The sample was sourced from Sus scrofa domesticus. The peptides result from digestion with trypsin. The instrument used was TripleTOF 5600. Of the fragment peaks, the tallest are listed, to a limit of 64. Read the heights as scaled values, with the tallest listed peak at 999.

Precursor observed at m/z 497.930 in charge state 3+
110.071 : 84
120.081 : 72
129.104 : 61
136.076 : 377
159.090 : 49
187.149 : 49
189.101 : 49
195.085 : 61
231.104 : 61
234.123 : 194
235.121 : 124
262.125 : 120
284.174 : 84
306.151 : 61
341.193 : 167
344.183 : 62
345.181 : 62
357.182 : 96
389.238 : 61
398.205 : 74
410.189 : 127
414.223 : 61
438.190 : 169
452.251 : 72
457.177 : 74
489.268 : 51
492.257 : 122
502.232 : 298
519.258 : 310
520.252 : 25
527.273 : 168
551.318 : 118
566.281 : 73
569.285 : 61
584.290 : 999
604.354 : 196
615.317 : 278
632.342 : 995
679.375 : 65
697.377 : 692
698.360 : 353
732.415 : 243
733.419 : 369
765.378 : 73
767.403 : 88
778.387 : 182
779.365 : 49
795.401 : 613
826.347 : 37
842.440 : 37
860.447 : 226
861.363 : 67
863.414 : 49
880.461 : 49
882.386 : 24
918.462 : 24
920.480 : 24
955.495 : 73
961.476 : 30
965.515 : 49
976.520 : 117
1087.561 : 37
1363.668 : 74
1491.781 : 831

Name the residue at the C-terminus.
Lysine (K).

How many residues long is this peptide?
Length: 12 residues.

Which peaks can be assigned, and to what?
y5	584.290
b5	632.342
prec	1491.781
y6	697.377
b6	795.401
Y immonium	136.076
b4	519.258
b4-NH3	502.232
b5-NH3	615.317
y7	860.447
b6-NH3	778.387
int(GWGH)	438.190
y4	527.273
y3	341.193
prec-NH3+++	492.257
H immonium	110.071
y2	284.174
y11	1363.668
b6++	398.205
F immonium	120.081
y1-H2O	129.104
W immonium	159.090
b8	965.515
y9	1087.561
int(YIGW)	520.252

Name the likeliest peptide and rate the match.
- KFENIYIGWGHK | 0.99

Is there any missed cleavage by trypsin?
The enzyme failed to cut after K1, giving a count of 1.

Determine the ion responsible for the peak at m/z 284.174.
You are looking at y2 at m/z 284.174, which corresponds to the last 2 residues (HK), charge 1+.

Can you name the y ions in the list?
y2, y3, y4, y5, y6, y7, y9 and y11.